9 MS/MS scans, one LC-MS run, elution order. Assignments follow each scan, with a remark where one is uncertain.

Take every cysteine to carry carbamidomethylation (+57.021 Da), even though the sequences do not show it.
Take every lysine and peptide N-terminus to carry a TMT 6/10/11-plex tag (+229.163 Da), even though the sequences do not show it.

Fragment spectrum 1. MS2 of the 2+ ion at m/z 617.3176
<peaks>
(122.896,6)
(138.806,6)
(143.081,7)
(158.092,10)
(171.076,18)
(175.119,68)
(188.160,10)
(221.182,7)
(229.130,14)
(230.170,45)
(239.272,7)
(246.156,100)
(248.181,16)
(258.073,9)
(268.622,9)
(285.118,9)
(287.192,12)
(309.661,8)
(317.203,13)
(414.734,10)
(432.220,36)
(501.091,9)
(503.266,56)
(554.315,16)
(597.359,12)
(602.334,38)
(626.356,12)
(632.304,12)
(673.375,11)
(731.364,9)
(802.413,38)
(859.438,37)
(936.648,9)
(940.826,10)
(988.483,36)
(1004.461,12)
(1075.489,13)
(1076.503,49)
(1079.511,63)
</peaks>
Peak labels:
y1 +R 175.119
y2 +A 246.156
y4 +GE 432.220
y6 +AE 632.304
y7 +V 731.364
b1 +S 317.203
b3 +GE 503.266
b4 +V 602.334
b5 +A 673.375
b6 +E 802.413
b7 +G 859.438
b8 +E 988.483
y1-NH3 158.092
y2-NH3 229.130
tag ion 230.170
Hits: {"SGEVAEGEAR": "confident, 99%"}

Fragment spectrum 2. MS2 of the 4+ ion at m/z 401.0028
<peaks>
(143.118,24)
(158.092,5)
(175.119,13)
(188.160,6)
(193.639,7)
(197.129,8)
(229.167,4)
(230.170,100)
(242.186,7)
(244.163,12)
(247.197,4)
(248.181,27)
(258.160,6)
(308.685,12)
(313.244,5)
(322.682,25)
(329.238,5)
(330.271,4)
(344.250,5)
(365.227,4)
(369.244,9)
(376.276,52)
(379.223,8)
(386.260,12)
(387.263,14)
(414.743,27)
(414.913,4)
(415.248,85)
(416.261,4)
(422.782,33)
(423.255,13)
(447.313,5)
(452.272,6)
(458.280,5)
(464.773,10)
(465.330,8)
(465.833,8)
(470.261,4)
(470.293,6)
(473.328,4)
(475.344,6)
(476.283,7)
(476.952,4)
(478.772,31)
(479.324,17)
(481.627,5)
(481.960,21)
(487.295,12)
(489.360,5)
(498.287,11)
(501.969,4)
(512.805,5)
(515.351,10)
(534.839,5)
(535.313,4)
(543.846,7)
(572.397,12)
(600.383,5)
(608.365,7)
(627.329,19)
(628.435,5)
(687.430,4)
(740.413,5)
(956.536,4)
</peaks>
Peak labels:
y1 +K 376.276
y4++ +QIR 387.263
y5++ +A 422.782
y6++ +L 479.324
y7++ +E 543.846
y8++ +E 608.365
b1++ +R 193.639
b2++ +E 258.160
b3++ +E 322.682
b4++ +L 379.223
b5++ +A 414.743
b6 +Q 956.536
b6++ 478.772
b7++ +I 535.313
y2-NH3 515.351
y3-NH3 628.435
y7-H2O++ 534.839
b2-NH3 498.287
b3-NH3 627.329
b4-NH3 740.413
b6-NH3++ 470.261
tag ion 230.170
Hits: {"REELAQIRK": "confident, 99%"}

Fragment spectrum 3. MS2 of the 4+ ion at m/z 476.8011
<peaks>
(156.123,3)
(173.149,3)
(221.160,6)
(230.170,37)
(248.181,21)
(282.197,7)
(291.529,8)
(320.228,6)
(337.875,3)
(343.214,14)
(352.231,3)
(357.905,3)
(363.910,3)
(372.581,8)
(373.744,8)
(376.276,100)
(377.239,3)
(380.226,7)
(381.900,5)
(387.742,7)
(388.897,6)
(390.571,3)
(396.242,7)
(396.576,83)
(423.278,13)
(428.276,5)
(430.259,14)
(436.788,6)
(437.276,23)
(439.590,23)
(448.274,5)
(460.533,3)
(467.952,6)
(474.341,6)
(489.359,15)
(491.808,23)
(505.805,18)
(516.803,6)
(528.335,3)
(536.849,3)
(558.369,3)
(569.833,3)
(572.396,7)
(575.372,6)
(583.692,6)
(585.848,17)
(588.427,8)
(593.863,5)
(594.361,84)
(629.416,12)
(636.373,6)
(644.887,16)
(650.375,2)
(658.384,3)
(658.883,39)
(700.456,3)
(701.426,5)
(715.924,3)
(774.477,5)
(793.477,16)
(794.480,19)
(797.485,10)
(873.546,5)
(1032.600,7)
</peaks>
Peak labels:
y1 +K 376.276
y3 +IV 588.427
b3++ +RKE 436.788
b3+++ 291.529
b5++ +VT 536.849
b6++ +D 594.361
b6+++ 396.576
b7++ +E 658.883
b7+++ 439.590
b3-NH3++ 428.276
b5-NH3++ 528.335
b6-NH3++ 585.848
b7-NH3++ 650.375
tag ion 230.170
Hits: {"RKEVTDEIVK": "likely, 80%"}

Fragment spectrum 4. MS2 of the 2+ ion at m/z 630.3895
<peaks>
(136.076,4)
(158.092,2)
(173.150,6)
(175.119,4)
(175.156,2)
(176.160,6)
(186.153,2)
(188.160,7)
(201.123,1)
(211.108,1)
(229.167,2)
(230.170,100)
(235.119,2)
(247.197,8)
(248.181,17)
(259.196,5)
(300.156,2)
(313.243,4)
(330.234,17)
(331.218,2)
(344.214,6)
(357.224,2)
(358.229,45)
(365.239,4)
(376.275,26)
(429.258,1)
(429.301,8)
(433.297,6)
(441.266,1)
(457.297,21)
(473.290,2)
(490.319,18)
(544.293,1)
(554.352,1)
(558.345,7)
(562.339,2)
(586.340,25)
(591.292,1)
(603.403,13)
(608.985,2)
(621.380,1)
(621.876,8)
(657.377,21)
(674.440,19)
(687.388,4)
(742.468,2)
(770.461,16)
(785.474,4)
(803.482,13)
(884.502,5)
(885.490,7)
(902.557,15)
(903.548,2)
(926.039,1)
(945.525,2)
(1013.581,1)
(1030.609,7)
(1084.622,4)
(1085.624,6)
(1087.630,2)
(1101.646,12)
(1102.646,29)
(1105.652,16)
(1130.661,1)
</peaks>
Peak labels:
y1 +K 376.275
y2 +N 490.319
y3 +L 603.403
y4 +A 674.440
y5 +E 803.482
y6 +V 902.557
b1 +Q 358.229
b2 +V 457.297
b3 +E 586.340
b4 +A 657.377
b5 +L 770.461
b6 +N 884.502
y2-NH3 473.290
y5-H2O 785.474
a1 330.234
a2 429.301
a3 558.345
a5 742.468
precursor-H2O++ 621.380
precursor-NH3++ 621.876
int(VEA) 300.156
tag ion 230.170
Hits: {"QVEALNK": "confident, 99%"}

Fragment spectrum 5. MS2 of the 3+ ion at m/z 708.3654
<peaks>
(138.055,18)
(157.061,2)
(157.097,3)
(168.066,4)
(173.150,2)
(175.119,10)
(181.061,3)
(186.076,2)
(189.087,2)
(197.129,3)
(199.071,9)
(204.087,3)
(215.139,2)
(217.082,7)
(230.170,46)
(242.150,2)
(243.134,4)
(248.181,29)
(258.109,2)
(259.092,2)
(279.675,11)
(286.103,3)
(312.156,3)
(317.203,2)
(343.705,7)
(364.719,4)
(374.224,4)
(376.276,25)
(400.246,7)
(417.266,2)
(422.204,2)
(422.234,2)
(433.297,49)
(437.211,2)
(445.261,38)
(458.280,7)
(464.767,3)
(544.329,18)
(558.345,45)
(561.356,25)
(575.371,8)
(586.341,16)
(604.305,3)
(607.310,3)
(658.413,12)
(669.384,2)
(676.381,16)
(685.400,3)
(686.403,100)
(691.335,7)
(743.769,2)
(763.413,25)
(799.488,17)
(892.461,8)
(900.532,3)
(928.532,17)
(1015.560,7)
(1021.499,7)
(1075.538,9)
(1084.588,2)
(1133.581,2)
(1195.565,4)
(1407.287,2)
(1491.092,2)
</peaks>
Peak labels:
y1 +K 376.276
y2 +G 433.297
y3 +Q 561.356
y4 +D 676.381
y5 +S 763.413
y6 +E 892.461
y7 +E 1021.499
y9 +SS 1195.565
b1 +S 317.203
b2 +G 374.224
b3 +A 445.261
b4 +L 558.345
b5 +Q 686.403
b6 +I 799.488
b7 +E 928.532
b8 +S 1015.560
y3-NH3 544.329
b9-H2O 1084.588
a3 417.266
a5 658.413
a7 900.532
int(ES-CO) 189.087
int(ES-H2O) 199.071
int(IE-CO) 215.139
int(ES) 217.082
int(LQ) 242.150
int(IE) 243.134
int(EE) 259.092
tag ion 230.170
Hits: {"SGALQIESSEESDQGK": "confident, 99%"}

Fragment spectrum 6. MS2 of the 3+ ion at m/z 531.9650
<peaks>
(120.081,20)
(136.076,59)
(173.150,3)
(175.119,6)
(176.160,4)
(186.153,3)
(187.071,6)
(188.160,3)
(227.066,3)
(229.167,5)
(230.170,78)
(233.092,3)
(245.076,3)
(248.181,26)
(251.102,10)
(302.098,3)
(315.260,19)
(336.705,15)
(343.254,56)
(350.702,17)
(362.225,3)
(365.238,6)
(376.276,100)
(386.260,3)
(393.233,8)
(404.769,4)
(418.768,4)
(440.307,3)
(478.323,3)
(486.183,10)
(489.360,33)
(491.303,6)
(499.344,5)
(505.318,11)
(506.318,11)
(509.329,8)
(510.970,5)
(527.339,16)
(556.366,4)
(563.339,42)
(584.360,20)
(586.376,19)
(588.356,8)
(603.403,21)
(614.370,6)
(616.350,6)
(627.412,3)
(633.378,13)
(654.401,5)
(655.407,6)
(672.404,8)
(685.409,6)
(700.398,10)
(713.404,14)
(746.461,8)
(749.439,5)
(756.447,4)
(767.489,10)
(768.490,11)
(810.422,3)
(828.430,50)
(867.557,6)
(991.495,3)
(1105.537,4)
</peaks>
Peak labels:
y1 +K 376.276
y2 +L 489.360
y3 +N 603.403
b1 +L 343.254
b2 +P 440.307
b3 +S 527.339
b4 +G 584.360
b5 +E 713.404
b6 +D 828.430
b7 +Y 991.495
b8 +N 1105.537
y3-NH3 586.376
y4-NH3 749.439
b3-H2O 509.329
b6-H2O 810.422
a1 315.260
a3 499.344
a4 556.366
a5 685.409
int(GE) 187.071
int(ED-H2O) 227.066
int(ED) 245.076
int(GED) 302.098
int(PSGED) 486.183
imm Y 136.076
tag ion 230.170
Hits: {"LPSGEDYNLK": "probable, 90%"}

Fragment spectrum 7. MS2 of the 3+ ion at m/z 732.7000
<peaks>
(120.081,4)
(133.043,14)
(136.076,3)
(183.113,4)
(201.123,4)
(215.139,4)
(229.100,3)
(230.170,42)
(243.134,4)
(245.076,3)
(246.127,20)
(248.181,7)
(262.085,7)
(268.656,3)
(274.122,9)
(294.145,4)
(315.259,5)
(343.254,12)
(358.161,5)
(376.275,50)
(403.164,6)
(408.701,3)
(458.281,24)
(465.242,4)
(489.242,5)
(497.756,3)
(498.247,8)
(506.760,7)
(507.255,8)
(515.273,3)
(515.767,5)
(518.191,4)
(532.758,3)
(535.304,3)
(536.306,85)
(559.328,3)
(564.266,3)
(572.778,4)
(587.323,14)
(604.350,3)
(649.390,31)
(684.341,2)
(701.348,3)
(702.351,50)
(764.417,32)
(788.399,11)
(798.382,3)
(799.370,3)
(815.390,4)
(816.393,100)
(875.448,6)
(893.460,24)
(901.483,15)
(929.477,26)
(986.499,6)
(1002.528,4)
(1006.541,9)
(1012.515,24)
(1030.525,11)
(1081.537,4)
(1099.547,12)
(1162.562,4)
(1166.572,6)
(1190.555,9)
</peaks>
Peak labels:
y1 +K 376.275
y2 +C 536.306
y2++ 268.656
y3 +L 649.390
y4 +D 764.417
y5 +E 893.460
y6 +L 1006.541
y7 +C 1166.572
b1 +I 343.254
b2 +D 458.281
b3 +E 587.323
b4 +D 702.351
b5 +N 816.393
b6 +L 929.477
b7 +T 1030.525
b8 +C 1190.555
y5-H2O 875.448
b4-H2O 684.341
b5-H2O 798.382
b5-NH3 799.370
b7-H2O 1012.515
a1 315.259
a3 559.328
a5 788.399
a6 901.483
a7 1002.528
a8 1162.562
int(LT) 215.139
int(LE) 243.134
int(DE) 245.076
int(CL-CO) 246.127
int(TC) 262.085
int(CL) 274.122
int(LED) 358.161
int(CLE) 403.164
int(CLED) 518.191
imm C(cam) 133.043
tag ion 230.170
Hits: {"IDEDNLTCLEDLCK": "confident, 99%"}

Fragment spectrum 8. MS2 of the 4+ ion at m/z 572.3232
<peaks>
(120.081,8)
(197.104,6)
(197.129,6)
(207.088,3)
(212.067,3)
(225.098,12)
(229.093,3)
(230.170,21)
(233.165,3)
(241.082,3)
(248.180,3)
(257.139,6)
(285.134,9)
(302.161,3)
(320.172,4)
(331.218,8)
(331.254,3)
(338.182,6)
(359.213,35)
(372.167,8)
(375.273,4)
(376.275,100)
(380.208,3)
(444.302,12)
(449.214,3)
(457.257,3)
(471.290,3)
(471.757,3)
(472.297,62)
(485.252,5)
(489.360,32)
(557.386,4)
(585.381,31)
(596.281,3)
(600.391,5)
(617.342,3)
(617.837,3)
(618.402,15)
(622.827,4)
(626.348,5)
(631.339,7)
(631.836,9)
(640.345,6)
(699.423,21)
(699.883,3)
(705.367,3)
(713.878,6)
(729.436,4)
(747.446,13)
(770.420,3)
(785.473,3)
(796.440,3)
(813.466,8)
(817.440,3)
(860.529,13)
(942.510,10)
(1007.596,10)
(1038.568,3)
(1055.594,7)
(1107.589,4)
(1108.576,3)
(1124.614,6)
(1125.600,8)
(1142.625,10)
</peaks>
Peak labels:
y1 +K 376.275
y2 +I 489.360
y3 +E 618.402
y4 +E 747.446
y5 +L 860.529
y6 +F 1007.596
b1 +E 359.213
b2 +L 472.297
b3 +I 585.381
b4 +N 699.423
b5 +N 813.466
b6 +E 942.510
b7 +L 1055.594
b8 +S 1142.625
b9++ +H 640.345
b10++ +F 713.878
b11++ +L 770.420
y3-H2O 600.391
y4-H2O 729.436
b5-NH3 796.440
b7-NH3 1038.568
b8-H2O 1124.614
b8-NH3 1125.600
b9-H2O++ 631.339
b9-NH3++ 631.836
b10-NH3++ 705.367
a1 331.218
a2 444.302
a3 557.386
a5 785.473
int(SH-CO) 197.104
int(SH-H2O) 207.088
int(SH) 225.098
int(NN) 229.093
int(HF-CO) 257.139
int(HF) 285.134
int(LSH-H2O) 320.172
int(LSH) 338.182
int(SHF) 372.167
int(LSHF) 485.252
imm F 120.081
tag ion 230.170
Hits: {"ELINNELSHFLEEIK": "confident, 99%"}

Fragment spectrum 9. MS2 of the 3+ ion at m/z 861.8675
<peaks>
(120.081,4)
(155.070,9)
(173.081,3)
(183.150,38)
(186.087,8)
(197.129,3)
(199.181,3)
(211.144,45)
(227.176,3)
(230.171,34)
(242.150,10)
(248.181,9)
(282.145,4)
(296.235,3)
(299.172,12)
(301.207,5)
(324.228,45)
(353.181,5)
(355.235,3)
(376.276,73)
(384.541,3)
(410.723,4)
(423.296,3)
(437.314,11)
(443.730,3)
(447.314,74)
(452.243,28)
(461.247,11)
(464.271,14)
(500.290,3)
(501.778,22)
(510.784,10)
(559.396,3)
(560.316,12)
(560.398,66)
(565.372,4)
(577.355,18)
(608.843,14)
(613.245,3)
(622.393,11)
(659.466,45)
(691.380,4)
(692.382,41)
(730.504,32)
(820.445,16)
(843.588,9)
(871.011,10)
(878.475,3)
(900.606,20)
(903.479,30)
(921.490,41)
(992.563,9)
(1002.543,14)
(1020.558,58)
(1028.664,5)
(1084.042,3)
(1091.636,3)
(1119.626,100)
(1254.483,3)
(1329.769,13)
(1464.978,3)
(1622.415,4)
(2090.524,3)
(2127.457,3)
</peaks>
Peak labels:
y1 +K 376.276
y2 +A 447.314
y3 +L 560.398
y4 +V 659.466
y5 +A 730.504
y6 +L 843.588
y7 +G 900.606
y8 +Q 1028.664
y12 1464.978
b1 +A 301.207
b2 +Y 464.271
b3 +L 577.355
b4 +D 692.382
b5 +Q 820.445
b6 +T 921.490
b7 +V 1020.558
b8 +V 1119.626
b10 +PI 1329.769
b6-H2O 903.479
b7-H2O 1002.543
a7 992.563
a8 1091.636
int(PI-CO) 183.150
int(QG) 186.087
int(VP) 197.129
int(IL-CO) 199.181
int(PI) 211.144
int(IL) 227.176
int(LQ) 242.150
int(LQG) 299.172
int(PIL) 324.228
int(LLQ) 355.235
int(VPIL) 423.296
int(PILL) 437.314
int(PILLQ) 565.372
int(PILLQG) 622.393
tag ion 230.171
Hits: {"AYLDQTVVPILLQGLAVLAK": "confident, 99%"}

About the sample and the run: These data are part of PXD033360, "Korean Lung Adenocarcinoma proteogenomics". Taxon: Homo sapiens. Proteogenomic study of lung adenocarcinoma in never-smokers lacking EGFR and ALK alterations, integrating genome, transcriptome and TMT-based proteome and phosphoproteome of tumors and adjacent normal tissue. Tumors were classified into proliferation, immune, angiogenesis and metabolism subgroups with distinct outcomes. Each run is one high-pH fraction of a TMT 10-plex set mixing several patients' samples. Sample conditions: material: lung tissue; clinical group: never-smoker lung adenocarcinoma without EGFR or ALK alteration; extract: tryptic peptides, high-pH reversed-phase fraction, global proteome; fraction: 20. Enzyme: trypsin. Instrument and fragmentation method: Q Exactive, HCD.